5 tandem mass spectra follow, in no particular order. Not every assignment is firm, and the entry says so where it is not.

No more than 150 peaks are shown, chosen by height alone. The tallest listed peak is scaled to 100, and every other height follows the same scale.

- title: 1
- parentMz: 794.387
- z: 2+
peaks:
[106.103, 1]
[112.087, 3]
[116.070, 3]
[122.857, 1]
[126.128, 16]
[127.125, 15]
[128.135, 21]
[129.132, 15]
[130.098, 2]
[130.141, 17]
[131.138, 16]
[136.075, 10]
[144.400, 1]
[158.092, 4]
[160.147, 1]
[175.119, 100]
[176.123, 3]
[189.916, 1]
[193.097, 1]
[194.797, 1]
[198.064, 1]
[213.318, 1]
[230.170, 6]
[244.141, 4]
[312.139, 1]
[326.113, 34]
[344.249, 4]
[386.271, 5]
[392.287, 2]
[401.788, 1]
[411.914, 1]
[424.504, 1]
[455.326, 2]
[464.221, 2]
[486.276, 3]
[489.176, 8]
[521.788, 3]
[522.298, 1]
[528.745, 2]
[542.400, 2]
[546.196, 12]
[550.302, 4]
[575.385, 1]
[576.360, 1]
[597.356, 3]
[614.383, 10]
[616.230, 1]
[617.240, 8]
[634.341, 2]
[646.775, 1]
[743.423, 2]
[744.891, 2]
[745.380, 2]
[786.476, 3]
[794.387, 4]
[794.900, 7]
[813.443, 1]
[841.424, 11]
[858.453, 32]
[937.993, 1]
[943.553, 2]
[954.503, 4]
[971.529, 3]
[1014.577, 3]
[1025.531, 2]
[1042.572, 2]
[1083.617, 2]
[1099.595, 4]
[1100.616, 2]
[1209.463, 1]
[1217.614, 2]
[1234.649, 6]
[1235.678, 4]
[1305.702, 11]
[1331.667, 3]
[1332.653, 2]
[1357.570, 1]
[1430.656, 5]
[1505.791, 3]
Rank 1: [TMT6plex]-RLDEDLAGYC[Trioxidation]R (probable)
Chemical formula: C62[13C]4H107N18[15N]O24S | Monoisotopic mass: 1586.7562 Da | Share of listed intensity explained: 77% | Organism: Mus musculus
Fragment assignments:
  175.119 y1
  326.113 y2
  858.453 b5
  128.135 reporter
  130.141 reporter
  131.138 reporter
  126.128 reporter
  127.125 reporter
  129.132 reporter
  546.196 y4
  841.424 b5-NH3
  614.383 b3
  136.075 Y immonium
  617.240 y5
  489.176 y3
  230.170 whole tag
  386.271 b1
  550.302 b8 2+
  1099.595 b8
  794.387 precursor 2+
  158.092 y1-NH3
  954.503 b6-NH3
  112.087 R-NH3 immonium
  1014.577 a7
  971.529 b6
  521.788 b7 2+
  176.123 y1 M+1
  597.356 b3-NH3
  486.276 b6 2+
  743.423 b4
  1042.572 b7

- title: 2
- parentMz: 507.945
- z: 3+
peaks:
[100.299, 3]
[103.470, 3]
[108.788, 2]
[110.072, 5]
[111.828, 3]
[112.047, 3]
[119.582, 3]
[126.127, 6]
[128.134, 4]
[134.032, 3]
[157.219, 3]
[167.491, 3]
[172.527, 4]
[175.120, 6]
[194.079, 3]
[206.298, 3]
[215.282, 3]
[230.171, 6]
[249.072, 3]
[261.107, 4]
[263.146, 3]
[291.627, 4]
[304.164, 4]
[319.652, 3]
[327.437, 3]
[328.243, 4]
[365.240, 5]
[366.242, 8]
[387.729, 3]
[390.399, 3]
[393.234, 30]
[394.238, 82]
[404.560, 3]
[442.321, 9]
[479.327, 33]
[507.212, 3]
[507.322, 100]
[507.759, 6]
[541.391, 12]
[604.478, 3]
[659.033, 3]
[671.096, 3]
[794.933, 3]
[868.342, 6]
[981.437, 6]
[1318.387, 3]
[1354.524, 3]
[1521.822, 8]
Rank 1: [TMT6plex]-VLVLDDT[Dehydrated]NHER (favoured); alternatively [TMT6plex]-VLVLD[Dehydrated]DTNHER (outside chance); alternatively [TMT6plex]-VLVLDD[Dehydrated]TNHER (outside chance)
The fragments leave the site open.
Organism: Mus musculus
Fragment assignments (first sequence):
  541.391 b3
  442.321 b2
  1521.822 precursor
  175.120 y1
  230.171 whole tag
  126.127 reporter
  981.437 y8
  868.342 y7
  110.072 H immonium
  128.134 reporter
  304.164 y2
  319.652 y5 2+

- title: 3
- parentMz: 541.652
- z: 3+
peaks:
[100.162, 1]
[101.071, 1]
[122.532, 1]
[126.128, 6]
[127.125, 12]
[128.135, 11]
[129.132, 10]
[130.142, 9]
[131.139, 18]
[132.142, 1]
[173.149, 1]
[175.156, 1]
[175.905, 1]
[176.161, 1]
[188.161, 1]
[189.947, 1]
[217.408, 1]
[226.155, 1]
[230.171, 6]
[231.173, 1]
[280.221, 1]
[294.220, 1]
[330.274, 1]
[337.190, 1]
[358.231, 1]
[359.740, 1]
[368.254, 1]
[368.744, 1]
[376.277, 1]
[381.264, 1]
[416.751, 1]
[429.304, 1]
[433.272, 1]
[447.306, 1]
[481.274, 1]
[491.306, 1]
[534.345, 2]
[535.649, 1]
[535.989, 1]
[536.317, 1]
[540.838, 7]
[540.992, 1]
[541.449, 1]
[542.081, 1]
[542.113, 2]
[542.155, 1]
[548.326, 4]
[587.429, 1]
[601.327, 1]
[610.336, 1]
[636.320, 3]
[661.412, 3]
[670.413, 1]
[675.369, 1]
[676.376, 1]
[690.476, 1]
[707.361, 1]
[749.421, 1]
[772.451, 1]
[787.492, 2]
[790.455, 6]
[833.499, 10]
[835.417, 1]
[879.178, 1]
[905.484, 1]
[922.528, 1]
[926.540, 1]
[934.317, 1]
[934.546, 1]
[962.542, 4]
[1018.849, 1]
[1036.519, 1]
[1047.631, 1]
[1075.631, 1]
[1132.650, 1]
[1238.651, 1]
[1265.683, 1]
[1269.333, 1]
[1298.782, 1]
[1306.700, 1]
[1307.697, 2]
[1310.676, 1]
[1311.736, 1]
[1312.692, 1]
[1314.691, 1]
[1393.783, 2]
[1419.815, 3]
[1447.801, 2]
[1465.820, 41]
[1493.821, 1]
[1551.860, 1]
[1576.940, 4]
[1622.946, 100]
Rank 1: [TMT6plex]-K[TMT6plex]MDELGS[Formyl]K[TMT6plex] (probable)
Chemical formula: C62[13C]12H126N13[15N]3O21S | Monoisotopic mass: 1621.9318 Da | Share of listed intensity explained: 69% | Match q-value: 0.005 | Organism: Mus musculus
Fragment assignments:
  1622.946 precursor
  131.139 reporter
  127.125 reporter
  128.135 reporter
  129.132 reporter
  833.499 b3
  130.142 reporter
  126.128 reporter
  790.455 y5
  230.171 whole tag
  962.542 b4
  548.326 y3
  661.412 y4
  1075.631 b5
  376.277 y1
  934.546 a4
  294.220 b1 2+
  905.484 y6
  535.649 precursor-H2O 3+
  359.740 b2 2+
  1036.519 y7
  1047.631 a5
  132.142 reporter M+1
  1132.650 b6
  587.429 b1
  690.476 a2
  491.306 y2
  772.451 y5-H2O
  231.173 whole tag M+1

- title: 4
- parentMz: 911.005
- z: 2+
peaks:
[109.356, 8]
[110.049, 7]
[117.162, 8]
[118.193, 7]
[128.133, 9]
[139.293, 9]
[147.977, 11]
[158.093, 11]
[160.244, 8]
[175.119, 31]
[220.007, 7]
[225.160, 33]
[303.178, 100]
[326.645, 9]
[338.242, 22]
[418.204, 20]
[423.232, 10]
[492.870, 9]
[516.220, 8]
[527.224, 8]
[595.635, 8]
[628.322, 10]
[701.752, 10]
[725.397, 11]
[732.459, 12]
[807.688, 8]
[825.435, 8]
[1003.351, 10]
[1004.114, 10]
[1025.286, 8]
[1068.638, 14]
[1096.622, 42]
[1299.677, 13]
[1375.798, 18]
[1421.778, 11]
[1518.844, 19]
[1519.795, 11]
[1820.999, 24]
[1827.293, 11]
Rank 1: [TMT6plex]-ASDK[TMT6plex]ENSIVDQR via the M+1 peak (outside chance); alternatively NK[TMT6plex]IFNM[Oxidation]VTDLPQR (outside chance)
More than one peptide fits the precursor and some of the fragments.
Fragment assignments (first sequence):
  303.178 y2
  175.119 y1
  418.204 y3
  158.093 y1-NH3
  1519.795 y11
  128.133 reporter

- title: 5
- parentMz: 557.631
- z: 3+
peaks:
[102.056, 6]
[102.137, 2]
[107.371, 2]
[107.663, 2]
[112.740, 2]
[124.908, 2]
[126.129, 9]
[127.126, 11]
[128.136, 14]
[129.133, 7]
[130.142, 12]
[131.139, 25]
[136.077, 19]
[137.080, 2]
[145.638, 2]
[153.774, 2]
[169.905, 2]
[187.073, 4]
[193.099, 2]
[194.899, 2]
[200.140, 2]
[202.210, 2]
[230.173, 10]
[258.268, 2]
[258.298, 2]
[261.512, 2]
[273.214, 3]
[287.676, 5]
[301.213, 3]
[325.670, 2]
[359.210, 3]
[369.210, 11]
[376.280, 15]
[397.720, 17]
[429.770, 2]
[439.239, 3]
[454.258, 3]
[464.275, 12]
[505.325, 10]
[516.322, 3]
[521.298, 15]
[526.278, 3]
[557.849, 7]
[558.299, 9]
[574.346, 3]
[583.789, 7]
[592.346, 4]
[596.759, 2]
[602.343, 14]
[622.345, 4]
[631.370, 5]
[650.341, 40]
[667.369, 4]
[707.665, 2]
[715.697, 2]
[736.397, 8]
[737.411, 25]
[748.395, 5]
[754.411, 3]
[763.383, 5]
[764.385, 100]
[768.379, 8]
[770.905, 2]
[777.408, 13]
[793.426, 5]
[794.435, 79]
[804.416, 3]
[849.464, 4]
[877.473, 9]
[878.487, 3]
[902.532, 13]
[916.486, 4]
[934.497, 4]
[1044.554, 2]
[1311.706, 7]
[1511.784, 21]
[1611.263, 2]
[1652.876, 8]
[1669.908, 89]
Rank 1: [TMT6plex]-AYGENIGYS[Dehydrated]EK[TMT6plex] (probable)
Chemical formula: C70[13C]8H117N15[15N]2O23 | Monoisotopic mass: 1669.8717 Da | Share of listed intensity explained: 63% | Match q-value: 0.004 | Organism: Mus musculus
Fragment assignments:
  764.385 b5
  794.435 y5
  650.341 b4
  131.139 reporter
  737.411 y4
  136.077 Y immonium
  397.720 y5 2+
  376.280 y1
  521.298 b3
  128.136 reporter
  777.408 y5-NH3
  464.275 b2
  130.142 reporter
  127.126 reporter
  369.210 y4 2+
  230.173 whole tag
  505.325 y2
  877.473 b6
  126.129 reporter
  129.133 reporter
  102.056 E immonium
  287.676 y3 2+
  622.345 a4
  916.486 b7-H2O
  934.497 b7
  187.073 internal-GE
  454.258 y6 2+
  574.346 y3
  301.213 b1
  273.214 a1
  137.080 Y immonium M+1

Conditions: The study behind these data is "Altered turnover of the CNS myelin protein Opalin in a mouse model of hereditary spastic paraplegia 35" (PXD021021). The specimen is from Mus musculus. The proteins underwent trypsin digestion. MS instrument: LTQ Orbitrap Velos. The software merged each recognised isotope cluster into one peak at charge 1.